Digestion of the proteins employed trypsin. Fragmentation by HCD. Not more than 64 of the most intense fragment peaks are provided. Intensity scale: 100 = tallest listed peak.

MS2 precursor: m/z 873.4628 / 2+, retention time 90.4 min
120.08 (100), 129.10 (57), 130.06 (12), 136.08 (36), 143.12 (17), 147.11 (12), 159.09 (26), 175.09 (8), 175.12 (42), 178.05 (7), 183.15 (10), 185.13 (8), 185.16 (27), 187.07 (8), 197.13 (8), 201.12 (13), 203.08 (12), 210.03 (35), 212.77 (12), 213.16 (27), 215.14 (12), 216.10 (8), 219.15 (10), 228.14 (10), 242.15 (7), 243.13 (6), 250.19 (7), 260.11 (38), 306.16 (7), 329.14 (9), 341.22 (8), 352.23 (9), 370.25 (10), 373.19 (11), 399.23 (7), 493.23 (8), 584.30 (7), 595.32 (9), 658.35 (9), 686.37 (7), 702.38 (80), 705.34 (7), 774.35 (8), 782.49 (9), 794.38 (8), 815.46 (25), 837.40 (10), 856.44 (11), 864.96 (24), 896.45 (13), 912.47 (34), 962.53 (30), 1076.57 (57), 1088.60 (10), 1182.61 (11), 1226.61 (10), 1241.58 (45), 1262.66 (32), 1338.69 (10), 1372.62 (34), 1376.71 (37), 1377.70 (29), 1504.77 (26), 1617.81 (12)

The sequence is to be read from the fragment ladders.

The precursor sits at m/z 873.4628 with charge 2+, so the neutral mass is 1744.911 Da.

y ions, from the C-terminus, starting at water plus a proton (19.018):
y1 175.12: +156.10 = R
y2 306.16: +131.04 = M
y? 702.38: +396.22 = residues not identified by this step
y? 815.46: +113.08 = L/I
y? 962.53: +147.07 = F
y? 1076.57: +114.04 = N
y? 1262.66: +186.09 = W
y? 1376.71: +114.05 = N
y? 1504.77: +128.06 = Q
From the last y ion to the intact peptide (MH+): 241.15 = a mass that would fit L/I + Q

From these steps alone: <241.15>QNWNFL<396.22>MR. L is written for L/I.

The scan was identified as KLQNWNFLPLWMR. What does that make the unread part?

241.15: KL, 241.179 by calculation
396.22: PLW, 396.216 by calculation
The peptide's calculated mass is 1744.924 Da.

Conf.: strong
Ion assignments: 175.12: y1; 306.16: y2; 702.38: y5; 815.46: y6; 962.53: y7; 1076.57: y8; 1262.66: y9; 1376.71: y10; 1504.77: y11; 370.25: b3; 352.23: b3-H2O; 864.96: p-NH3²⁺; 242.15: internal LQ; 120.08: F immonium; 159.09: W immonium